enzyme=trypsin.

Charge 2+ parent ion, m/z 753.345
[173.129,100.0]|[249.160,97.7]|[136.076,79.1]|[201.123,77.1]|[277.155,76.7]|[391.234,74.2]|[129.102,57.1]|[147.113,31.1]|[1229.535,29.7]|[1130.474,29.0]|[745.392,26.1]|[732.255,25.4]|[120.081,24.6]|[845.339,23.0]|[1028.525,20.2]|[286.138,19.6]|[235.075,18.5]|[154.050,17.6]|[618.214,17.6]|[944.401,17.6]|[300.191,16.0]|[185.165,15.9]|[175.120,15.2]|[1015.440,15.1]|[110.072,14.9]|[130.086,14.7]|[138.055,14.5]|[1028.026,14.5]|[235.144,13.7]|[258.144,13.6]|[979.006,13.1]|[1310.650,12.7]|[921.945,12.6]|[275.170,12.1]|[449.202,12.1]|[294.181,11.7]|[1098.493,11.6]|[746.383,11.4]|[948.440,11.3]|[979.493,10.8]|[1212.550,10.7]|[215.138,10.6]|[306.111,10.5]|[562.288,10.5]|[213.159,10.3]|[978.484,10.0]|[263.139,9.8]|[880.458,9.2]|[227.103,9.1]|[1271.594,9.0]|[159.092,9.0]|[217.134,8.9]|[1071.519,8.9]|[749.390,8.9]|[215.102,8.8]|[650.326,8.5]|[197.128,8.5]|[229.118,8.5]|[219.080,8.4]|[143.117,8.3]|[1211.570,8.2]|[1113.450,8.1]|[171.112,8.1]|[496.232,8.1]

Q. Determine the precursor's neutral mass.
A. 1504.675 Da, found by subtracting 1.00728 from the m/z and multiplying the difference by 2.

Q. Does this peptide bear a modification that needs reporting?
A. Yes (carbamidomethylation on C11).

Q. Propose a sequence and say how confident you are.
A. {"IYVDAVINHMC[Carbamidomethyl]GN": 0.99}

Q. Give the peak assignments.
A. 618.21 (y5), 732.26 (y6), 845.34 (y7), 944.40 (y8), 1015.44 (y9), 1130.47 (y10), 1229.54 (y11), 277.16 (b2), 562.29 (b5), 1113.45 (y10-NH3), 249.16 (a2), 286.14 (int(VDA)), 449.20 (int(YVDA)), 496.23 (int(INHM)), 110.07 (imm(H)), 136.08 (imm(Y))

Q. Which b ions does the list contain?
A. b2 and b5.

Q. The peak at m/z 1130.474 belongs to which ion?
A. The peak at m/z 1130.474 is assigned to y10, which represents the last 10 residues (DAVINHMCGN), charge 1+.

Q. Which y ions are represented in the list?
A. y5, y6, y7, y8, y9, y10 and y11.